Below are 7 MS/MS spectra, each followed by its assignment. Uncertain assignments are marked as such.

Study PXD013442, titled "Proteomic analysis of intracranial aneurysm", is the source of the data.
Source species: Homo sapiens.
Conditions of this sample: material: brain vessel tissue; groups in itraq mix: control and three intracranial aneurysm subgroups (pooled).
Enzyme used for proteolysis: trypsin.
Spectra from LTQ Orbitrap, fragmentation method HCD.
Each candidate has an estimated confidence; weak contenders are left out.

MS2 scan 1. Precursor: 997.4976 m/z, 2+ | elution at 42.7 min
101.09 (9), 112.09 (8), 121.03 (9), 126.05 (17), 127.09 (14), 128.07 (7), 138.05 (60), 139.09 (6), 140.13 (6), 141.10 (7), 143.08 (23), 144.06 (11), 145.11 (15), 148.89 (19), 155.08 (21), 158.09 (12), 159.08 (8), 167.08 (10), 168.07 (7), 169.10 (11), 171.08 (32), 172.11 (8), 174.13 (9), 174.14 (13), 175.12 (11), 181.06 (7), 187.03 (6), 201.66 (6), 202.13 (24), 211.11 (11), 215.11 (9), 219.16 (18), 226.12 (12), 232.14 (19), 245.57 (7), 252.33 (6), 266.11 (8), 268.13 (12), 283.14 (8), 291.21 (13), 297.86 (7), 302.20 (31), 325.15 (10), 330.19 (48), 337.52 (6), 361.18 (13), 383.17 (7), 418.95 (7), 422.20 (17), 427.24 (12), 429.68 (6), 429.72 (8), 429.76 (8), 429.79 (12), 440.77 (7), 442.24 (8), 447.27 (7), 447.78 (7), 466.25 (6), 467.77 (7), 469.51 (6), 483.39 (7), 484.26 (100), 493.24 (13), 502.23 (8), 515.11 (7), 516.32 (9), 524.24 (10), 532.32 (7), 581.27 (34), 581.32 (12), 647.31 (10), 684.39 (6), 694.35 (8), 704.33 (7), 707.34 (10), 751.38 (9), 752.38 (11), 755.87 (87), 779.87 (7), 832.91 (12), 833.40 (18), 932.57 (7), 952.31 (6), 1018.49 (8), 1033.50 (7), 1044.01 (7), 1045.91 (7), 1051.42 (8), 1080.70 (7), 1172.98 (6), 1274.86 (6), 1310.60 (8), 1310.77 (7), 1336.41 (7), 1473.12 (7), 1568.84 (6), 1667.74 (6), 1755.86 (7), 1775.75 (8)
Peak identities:
175.12 → y1 +R
232.14 → y2 +G
361.18 → y3 +E
524.24 → y4 +Y
581.27 → y5 +G
1018.49 → y10
707.34 → y14++
755.87 → y15++ +P
832.91 → y17++ +PG
202.13 → b1 +[iTRAQ4plex]-G
330.19 → b2 +Q
427.24 → b3 +P
484.26 → b4 +G
581.32 → b5 +P
694.35 → b6 +P[Oxidation]
751.38 → b7 +G
1033.50 → b10 +PQG
158.09 → y1-NH3
215.11 → y2-NH3
466.25 → b4-H2O
174.14 → a1
302.20 → a2
268.13 → internal GPP[Oxidation]
283.14 → internal QPG
325.15 → internal GPP[Oxidation]G
422.20 → internal PGPP[Oxidation]G
493.24 → internal PP[Oxidation]GPQ
112.09 → Imm-R-NH3
145.11 → whole tag
833.40 → y17++ 13C
Sequences that fit:
- [iTRAQ4plex]-GQPGPP[Oxidation]GPQGPP[Oxidation]GIGYEGR (0.65)

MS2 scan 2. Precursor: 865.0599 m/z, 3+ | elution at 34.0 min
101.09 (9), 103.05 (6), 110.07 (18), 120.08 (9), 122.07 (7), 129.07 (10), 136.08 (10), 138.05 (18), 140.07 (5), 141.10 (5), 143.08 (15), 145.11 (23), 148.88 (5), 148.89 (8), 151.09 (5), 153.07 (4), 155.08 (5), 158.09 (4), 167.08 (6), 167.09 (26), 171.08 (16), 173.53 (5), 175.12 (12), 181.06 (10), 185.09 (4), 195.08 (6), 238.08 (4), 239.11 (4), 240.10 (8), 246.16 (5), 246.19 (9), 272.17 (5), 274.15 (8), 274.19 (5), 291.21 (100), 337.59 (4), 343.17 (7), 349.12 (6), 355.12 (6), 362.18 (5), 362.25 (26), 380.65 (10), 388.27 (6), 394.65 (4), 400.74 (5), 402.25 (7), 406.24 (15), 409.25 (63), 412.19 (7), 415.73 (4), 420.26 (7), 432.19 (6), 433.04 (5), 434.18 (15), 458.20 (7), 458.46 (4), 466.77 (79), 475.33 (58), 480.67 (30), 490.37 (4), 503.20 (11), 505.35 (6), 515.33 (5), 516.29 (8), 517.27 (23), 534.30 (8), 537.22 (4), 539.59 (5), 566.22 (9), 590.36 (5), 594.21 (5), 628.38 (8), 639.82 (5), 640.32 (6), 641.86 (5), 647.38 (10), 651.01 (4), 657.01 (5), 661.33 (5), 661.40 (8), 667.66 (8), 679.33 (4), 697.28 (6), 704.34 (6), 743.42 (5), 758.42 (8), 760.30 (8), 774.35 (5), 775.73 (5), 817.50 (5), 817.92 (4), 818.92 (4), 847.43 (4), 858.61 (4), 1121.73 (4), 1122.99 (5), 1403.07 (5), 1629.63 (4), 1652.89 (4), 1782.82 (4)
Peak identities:
291.21 → y1 +K[iTRAQ4plex]
362.25 → y2 +A
475.33 → y3 +L
590.36 → y4 +D
661.40 → y5 +A
817.50 → y6 +R
409.25 → y6++
466.77 → y7++ +D
639.82 → y10++ +C[Carbamidomethyl]AD
704.34 → y11++ +E
274.15 → b1 +[iTRAQ4plex]-E
434.18 → b2 +C[Carbamidomethyl]
594.21 → b3 +C[Carbamidomethyl]
394.65 → b4++ +H[Carbamidomethyl]
480.67 → b6++ +GD
537.22 → b7++ +L
274.19 → y1-NH3
400.74 → y6-NH3++
246.16 → a1
566.22 → a3
343.17 → internal DRA
355.12 → internal C[Carbamidomethyl]H[Carbamidomethyl]
458.20 → internal ADDR
110.07 → Imm-H
145.11 → whole tag
640.32 → y10++ 13C
Sequences that fit:
- [iTRAQ4plex]-EC[Carbamidomethyl]C[Carbamidomethyl]H[Carbamidomethyl]GDLLEC[Carbamidomethyl]ADDRADLAK[iTRAQ4plex] (0.65)
- [iTRAQ4plex]-EC[Carbamidomethyl]C[Carbamidomethyl]HGD[Carbamidomethyl]LLEC[Carbamidomethyl]ADDRADLAK[iTRAQ4plex] (0.05)
The peaks do not settle the modification site.

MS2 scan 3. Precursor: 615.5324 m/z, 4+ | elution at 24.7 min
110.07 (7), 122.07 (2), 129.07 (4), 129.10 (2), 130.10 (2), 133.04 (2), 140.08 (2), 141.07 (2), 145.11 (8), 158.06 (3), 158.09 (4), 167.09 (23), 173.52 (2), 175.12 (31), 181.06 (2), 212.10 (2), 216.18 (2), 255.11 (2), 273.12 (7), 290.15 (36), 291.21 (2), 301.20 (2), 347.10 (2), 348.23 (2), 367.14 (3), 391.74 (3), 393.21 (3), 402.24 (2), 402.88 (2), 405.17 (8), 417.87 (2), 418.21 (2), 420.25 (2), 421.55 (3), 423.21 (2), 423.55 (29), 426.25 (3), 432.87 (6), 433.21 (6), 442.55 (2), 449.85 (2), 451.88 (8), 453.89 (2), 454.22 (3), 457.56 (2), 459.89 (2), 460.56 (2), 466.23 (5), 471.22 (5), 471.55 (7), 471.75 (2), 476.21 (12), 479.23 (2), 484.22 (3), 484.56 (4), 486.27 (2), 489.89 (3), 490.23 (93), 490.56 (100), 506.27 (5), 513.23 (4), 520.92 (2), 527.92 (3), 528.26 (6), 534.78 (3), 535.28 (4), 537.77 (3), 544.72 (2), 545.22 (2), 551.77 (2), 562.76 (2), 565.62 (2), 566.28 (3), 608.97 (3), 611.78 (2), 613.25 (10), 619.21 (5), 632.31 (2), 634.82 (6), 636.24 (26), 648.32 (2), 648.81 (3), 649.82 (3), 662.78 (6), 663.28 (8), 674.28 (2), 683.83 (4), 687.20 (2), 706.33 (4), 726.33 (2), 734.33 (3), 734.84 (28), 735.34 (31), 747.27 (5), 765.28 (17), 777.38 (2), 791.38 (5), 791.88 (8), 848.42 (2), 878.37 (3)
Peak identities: no assignments
Sequences that fit: unidentified

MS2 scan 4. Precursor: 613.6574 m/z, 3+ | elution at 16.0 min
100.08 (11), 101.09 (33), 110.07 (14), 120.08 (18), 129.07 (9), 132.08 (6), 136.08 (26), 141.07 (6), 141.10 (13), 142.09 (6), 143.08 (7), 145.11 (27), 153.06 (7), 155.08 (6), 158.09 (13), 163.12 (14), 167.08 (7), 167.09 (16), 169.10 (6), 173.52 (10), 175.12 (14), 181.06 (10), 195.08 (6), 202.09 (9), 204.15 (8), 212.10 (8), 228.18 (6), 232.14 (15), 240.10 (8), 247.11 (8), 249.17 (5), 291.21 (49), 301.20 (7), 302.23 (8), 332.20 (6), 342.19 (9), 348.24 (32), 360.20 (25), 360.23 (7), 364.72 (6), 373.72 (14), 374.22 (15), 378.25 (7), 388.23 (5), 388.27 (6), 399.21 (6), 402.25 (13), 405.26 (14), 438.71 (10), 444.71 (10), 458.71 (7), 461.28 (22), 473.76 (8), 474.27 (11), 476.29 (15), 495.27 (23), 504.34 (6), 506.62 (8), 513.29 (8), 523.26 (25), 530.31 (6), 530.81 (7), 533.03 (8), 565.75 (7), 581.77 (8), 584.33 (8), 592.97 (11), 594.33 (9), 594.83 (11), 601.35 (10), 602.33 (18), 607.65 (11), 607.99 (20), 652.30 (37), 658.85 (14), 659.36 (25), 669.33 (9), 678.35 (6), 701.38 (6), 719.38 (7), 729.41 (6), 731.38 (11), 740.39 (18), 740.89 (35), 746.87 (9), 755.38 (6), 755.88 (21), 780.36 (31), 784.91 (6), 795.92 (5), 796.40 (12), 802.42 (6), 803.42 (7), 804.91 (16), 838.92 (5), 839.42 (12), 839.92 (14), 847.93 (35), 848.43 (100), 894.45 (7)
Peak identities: no assignments
Sequences that fit: unidentified

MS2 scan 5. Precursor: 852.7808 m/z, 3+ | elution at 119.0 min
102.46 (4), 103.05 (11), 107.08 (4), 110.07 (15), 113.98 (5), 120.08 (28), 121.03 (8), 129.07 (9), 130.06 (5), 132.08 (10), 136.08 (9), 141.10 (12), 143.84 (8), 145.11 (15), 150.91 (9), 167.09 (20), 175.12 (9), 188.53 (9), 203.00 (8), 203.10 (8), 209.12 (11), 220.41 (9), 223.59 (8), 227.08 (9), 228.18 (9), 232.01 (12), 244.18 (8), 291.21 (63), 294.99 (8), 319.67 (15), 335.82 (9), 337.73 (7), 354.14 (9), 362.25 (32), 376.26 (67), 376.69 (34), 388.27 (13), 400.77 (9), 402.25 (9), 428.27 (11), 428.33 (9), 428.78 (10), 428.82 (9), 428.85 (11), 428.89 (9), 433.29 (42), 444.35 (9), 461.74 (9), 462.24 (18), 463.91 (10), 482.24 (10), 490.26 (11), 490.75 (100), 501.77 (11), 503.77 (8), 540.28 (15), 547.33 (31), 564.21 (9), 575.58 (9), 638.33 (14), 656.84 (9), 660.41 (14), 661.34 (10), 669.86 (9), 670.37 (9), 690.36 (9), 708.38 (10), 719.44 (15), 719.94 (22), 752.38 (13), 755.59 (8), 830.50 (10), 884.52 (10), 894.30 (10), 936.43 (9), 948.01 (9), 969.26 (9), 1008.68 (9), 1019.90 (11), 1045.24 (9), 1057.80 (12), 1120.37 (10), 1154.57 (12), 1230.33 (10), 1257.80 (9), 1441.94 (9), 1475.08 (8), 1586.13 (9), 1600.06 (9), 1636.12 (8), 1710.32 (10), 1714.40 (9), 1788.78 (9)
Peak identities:
291.21 → y1 +K[iTRAQ4plex]
362.25 → y2 +A
433.29 → y3 +A
547.33 → y4 +N
660.41 → y5 +I
638.33 → b4
319.67 → b4++
752.38 → b5 +N
376.69 → b5++
490.75 → b7++ +ID
540.28 → b8++ +V
661.34 → b10++ +LE
482.24 → b7-NH3++
110.07 → Imm-H
120.08 → Imm-F
145.11 → whole tag
Sequences that fit:
- [iTRAQ4plex]-LGEH[Carbamidomethyl]NIDVLEGNEQFINAAK[iTRAQ4plex] (0.60)
- [iTRAQ4plex]-LGE[Carbamidomethyl]HNIDVLEGNEQFINAAK[iTRAQ4plex] (0.15)
The peaks do not settle the modification site.

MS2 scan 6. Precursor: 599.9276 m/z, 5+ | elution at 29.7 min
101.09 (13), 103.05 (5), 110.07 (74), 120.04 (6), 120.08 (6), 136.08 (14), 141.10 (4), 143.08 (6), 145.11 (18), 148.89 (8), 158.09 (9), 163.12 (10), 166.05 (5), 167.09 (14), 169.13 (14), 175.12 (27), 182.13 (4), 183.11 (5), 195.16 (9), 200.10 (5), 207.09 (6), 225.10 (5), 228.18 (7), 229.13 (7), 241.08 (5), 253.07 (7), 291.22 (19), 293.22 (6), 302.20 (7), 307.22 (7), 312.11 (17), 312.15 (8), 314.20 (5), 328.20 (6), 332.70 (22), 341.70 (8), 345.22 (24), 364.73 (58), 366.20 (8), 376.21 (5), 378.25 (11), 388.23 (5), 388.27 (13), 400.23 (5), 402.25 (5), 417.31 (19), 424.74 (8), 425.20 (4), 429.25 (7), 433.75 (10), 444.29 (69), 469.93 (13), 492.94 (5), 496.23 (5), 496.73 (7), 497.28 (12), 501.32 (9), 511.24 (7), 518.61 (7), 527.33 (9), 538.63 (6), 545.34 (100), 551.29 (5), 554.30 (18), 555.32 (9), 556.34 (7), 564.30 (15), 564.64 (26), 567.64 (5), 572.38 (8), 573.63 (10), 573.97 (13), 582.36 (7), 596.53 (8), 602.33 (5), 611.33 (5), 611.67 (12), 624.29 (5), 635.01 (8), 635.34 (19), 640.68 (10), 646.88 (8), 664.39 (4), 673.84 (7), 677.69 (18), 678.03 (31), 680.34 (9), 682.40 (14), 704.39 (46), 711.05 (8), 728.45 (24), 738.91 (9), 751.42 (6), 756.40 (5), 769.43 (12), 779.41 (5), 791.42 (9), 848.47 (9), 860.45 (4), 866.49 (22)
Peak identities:
175.12 → y1 +R
345.22 → y3 +VA
444.29 → y4 +V
545.34 → y5 +T
682.40 → y6 +H
341.70 → y6++
769.43 → y7 +S
866.49 → y8 +P
433.75 → y8++
860.45 → y21+++
417.31 → b1 +[iTRAQ4plex]-K[iTRAQ4plex]
307.22 → b3++ +PV
728.45 → b4 +D
364.73 → b4++
429.25 → b5++ +E
646.88 → b7++ +YK[iTRAQ4plex]
704.39 → b8++ +D
469.93 → b8+++
791.42 → b9++ +C[Propionamide]
573.63 → b10+++ +H
611.33 → b11+++ +L
635.01 → b12+++ +A
677.69 → b13+++ +Q
158.09 → y1-NH3
229.13 → y2-NH3
328.20 → y3-NH3
527.33 → y5-H2O
664.39 → y6-H2O
332.70 → y6-H2O++
751.42 → y7-H2O
376.21 → y7-H2O++
848.47 → y8-H2O
424.74 → y8-H2O++
596.53 → parent-NH3^5
200.10 → internal AQ
207.09 → internal SH-H2O
225.10 → internal SH
312.11 → internal C[Propionamide]H
312.15 → internal PVD
388.23 → internal K[iTRAQ4plex]D
425.20 → internal C[Propionamide]HL
496.23 → internal C[Propionamide]HLA
551.29 → internal YK[iTRAQ4plex]D
680.34 → internal DEYK[iTRAQ4plex]
110.07 → Imm-H
136.08 → Imm-Y
145.11 → whole tag
573.97 → b10+++ 13C
678.03 → b13+++ 13C
Sequences that fit:
- [iTRAQ4plex]-K[iTRAQ4plex]PVDEYK[iTRAQ4plex]DC[Propionamide]HLAQVPSHTVVAR (0.90)
Order taken from the database: P2-V3, Y6-K7, V20-A21

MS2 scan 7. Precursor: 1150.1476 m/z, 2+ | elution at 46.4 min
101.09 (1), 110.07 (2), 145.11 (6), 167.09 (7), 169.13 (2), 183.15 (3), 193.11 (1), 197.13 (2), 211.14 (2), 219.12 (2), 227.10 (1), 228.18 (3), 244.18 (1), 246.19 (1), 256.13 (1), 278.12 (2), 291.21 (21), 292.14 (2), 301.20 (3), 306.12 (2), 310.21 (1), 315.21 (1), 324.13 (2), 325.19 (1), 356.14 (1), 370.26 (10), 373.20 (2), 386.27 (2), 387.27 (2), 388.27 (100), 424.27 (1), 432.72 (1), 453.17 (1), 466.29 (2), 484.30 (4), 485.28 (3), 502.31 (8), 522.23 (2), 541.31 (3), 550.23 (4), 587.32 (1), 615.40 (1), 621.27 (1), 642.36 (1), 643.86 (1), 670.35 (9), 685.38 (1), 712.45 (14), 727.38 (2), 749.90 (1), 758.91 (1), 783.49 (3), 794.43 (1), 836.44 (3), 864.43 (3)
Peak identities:
291.21 → y1 +K[iTRAQ4plex]
388.27 → y2 +P
502.31 → y3 +N
615.40 → y4 +L
712.45 → y5 +P
783.49 → y6 +A
244.18 → b1 +[iTRAQ4plex]-V
315.21 → b2 +A
541.31 → b4 +PE
670.35 → b5 +E
864.43 → b6 +H[Carbamidomethyl]
587.32 → b9++ +PVL
643.86 → b10++ +L
758.91 → b12++ +TE
794.43 → b13++ +A
370.26 → y2-H2O
484.30 → y3-H2O
485.28 → y3-NH3
685.38 → b11-H2O++
749.90 → b12-H2O++
642.36 → a5
836.44 → a6
169.13 → internal PV-CO
183.15 → internal PL-CO
197.13 → internal PV
211.14 → internal PL
227.10 → internal PE
292.14 → internal H[Carbamidomethyl]P
306.12 → internal EH[Carbamidomethyl]-H2O
310.21 → internal PVL
324.13 → internal EH[Carbamidomethyl]
325.19 → internal PLN
356.14 → internal PEE
453.17 → internal EEH[Carbamidomethyl]
550.23 → internal PEEH[Carbamidomethyl]
110.07 → Imm-H
145.11 → whole tag
Sequences that fit:
- [iTRAQ4plex]-VAPEEH[Carbamidomethyl]PVLLTEAPLNPK[iTRAQ4plex] (0.70)